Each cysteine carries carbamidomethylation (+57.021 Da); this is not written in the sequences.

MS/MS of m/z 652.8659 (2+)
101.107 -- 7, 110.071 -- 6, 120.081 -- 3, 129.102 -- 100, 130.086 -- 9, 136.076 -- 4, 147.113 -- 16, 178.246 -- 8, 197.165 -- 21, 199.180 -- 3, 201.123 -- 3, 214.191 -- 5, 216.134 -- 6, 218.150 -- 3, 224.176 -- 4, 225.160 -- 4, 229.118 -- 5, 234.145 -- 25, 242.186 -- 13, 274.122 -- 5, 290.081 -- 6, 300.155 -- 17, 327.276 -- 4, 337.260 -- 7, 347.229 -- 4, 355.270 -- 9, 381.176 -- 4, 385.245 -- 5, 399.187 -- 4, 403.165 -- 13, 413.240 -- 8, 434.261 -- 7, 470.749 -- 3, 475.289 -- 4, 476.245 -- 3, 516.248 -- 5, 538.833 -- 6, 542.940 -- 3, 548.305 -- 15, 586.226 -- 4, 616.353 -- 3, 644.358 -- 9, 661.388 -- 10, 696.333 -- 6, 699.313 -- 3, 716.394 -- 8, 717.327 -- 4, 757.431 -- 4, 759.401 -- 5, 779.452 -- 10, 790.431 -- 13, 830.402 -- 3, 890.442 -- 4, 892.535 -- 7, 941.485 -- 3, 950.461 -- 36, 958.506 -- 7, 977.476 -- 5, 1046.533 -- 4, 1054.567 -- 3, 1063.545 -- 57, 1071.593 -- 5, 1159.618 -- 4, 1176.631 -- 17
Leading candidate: KIICEINSLSK
Estimated probability: 0.99
Lower-ranked matches: none
Modifications: only the fixed ones | Calculated mass: 1303.7170 Da | Precursor mass error: +0.2 ppm | Backbone bonds with an ion: 10 of 10
Annotated peaks: a_1 101.107 | y_1-H2O 129.102 | y_1-NH3 130.086 | y_1 147.113 | int. SL 201.123 | a_2 214.191 | y_2-H2O 216.134 | b_2-H2O 224.176 | b_2-NH3 225.160 | y_2 234.145 | b_2 242.186 | int. IC 274.122 | int. CE 290.081 | a_3 327.276 | b_3-H2O 337.260 | y_3 347.229 | b_3 355.270 | int. ICE 403.165 | y_4 434.261 | b_8-H2O++ 470.749 | int. IICE 516.248 | y_5 548.305 | parent-NH3++ 644.358 | y_6 661.388 | b_6 757.431 | y_7 790.431 | b_8-NH3 941.485 | y_8 950.461 | b_8 958.506 | b_9-NH3 1054.567 | y_9 1063.545 | b_9 1071.593 | y_10 1176.631

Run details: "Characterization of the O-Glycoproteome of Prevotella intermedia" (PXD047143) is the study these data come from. The sample analysed here came from Prevotella intermedia ATCC 25611 = DSM 20706. Prevotella intermedia was fractionated into membrane, soluble, detergent-extracted inner membrane and outer membrane vesicle samples to characterise its O-glycoproteome. Some membrane and vesicle samples were partially deglycosylated with trifluoromethanesulfonic acid. Proteins were separated by SDS-PAGE into 12 gel segments, digested and analysed by LC-MS/MS. Conditions of this sample: strain: ATCC 25611. Digestion: trypsin. Instrument for these spectra: Orbitrap Fusion Lumos.